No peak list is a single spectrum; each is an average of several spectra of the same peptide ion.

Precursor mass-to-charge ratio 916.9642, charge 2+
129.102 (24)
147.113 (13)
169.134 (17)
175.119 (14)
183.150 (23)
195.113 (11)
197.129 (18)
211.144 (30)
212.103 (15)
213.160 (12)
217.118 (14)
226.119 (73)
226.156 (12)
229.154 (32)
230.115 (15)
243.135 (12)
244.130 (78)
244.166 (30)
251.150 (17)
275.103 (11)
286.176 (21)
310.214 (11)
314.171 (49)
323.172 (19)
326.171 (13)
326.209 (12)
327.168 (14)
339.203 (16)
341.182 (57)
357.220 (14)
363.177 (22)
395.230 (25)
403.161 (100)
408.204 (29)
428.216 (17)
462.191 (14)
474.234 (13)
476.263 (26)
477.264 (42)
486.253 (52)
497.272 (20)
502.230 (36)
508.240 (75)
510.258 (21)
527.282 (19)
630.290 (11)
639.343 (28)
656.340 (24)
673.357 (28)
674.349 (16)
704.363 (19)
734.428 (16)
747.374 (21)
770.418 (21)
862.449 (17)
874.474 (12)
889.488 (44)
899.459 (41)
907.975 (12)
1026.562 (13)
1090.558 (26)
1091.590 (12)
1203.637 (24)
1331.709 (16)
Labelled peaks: y1 at 147.113; y2 at 244.166; y8 at 862.449; y10 at 1090.558; y11 at 1203.637; y12 at 1331.709; b2 at 275.103; b3 at 403.161; b4 at 502.230; b5 at 630.290; y1-H2O at 129.102; y2-H2O at 226.156; y10-CH4SO at 1026.562; a4 at 474.234
Candidate: E[Glu->pyro-Glu]YQVQLDIAM[Oxidation]QSGKPK, confident, 99%
Mods: cyclisation to pyroglutamate on E1 and oxidation on M10 | Elemental formula: C80H129N21O26S | Explained intensity: 22% | Protein: Elongation factor Ts (tsf, P0A6P1)

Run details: Species sampled: Escherichia coli. Fragmentation: HCD.